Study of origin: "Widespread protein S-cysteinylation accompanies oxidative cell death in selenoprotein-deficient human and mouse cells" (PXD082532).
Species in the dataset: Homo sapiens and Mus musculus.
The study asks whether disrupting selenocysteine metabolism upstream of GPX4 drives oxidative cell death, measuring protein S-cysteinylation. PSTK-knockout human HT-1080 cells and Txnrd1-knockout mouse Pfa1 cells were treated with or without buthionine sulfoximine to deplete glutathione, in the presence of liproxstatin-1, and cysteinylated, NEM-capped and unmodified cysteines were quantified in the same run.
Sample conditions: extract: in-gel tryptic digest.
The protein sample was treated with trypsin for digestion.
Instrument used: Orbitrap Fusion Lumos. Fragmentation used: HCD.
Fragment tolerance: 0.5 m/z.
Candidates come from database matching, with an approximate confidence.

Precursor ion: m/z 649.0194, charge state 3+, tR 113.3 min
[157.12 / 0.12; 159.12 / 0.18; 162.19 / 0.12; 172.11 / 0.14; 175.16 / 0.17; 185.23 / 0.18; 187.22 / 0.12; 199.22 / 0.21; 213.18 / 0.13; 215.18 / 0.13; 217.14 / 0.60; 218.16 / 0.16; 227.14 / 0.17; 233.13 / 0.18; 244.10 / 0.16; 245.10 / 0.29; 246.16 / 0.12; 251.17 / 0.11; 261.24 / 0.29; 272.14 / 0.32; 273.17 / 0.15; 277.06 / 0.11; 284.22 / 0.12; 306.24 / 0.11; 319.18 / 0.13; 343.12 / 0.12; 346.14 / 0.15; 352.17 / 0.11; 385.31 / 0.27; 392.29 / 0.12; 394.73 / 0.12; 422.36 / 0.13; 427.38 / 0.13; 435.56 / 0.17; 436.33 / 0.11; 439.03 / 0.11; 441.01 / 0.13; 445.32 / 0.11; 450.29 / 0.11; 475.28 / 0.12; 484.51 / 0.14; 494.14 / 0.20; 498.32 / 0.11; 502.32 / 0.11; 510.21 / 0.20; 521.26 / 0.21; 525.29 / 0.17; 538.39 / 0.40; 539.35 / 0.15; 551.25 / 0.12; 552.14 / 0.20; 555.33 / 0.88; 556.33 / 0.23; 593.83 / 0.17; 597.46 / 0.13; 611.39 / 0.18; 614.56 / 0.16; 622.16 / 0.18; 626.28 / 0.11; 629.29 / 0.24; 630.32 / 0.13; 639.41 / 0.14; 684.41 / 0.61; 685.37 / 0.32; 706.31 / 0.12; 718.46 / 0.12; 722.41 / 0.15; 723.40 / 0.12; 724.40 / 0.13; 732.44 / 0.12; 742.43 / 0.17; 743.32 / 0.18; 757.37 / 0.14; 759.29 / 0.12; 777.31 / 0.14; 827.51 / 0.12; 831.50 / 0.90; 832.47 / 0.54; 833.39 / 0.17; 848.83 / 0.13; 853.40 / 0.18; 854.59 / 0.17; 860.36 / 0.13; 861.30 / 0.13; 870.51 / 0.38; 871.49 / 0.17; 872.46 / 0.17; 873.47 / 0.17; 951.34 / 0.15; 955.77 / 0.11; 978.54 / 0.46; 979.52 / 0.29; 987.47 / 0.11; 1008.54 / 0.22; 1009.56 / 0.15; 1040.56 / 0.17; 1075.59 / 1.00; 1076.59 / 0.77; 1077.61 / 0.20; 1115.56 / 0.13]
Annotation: 157.12 y1-H2O, 175.16 y1, 272.14 y2, 284.22 b2, 385.31 y3, 484.51 b8²⁺, 498.32 y4, 510.21 b4-H2O, 538.39 y9²⁺, 555.33 y5, 556.33 y5 iso1, 629.29 b5, 630.32 b5 iso1, 684.41 y6, 685.37 y6 iso1, 724.40 b12²⁺ or b6-H2O, 742.43 b6, 831.50 y7, 832.47 y7 iso1, 853.40 b7-NH3, 870.51 b7, 871.49 b7 iso1, 978.54 y8, 979.52 y8 iso1, 1075.59 y9, 1076.59 y9 iso1
Peptide call: (ac)-LKDETLQPFFEGLLPR, probability 0.80 / none of these, probability 0.20